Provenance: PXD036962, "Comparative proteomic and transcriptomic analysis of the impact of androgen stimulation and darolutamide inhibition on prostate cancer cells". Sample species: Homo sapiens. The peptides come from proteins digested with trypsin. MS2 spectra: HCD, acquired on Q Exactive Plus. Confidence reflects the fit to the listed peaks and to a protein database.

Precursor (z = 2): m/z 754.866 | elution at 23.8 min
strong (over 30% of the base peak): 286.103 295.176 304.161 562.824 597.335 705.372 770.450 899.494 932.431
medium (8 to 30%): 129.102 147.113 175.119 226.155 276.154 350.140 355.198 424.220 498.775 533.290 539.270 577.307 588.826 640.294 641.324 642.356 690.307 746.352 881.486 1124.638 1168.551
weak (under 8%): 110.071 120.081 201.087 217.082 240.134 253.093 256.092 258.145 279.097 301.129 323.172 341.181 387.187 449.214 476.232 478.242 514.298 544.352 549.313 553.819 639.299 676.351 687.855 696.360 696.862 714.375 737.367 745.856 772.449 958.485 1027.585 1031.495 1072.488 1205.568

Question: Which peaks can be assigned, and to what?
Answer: 175.119 y1 +R; 304.161 y2 +E; 932.431 y8; 1031.495 y9 +V; 1168.551 y10 +H; 226.155 b2 +KP; 341.181 b3 +D; 478.242 b4 +H; 577.307 b5 +V; 1205.568 b11; 323.172 b3-H2O; 549.313 a5; 745.856 parent-H2O 2+; 746.352 parent-NH3 2+; 449.214 int. PDHV; 110.071 imm(H)

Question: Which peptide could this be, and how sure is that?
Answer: KPDHVPISSEDER, probability 90%

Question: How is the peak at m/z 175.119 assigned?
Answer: m/z 175.119 = y1; the last residue (R), charge 1+.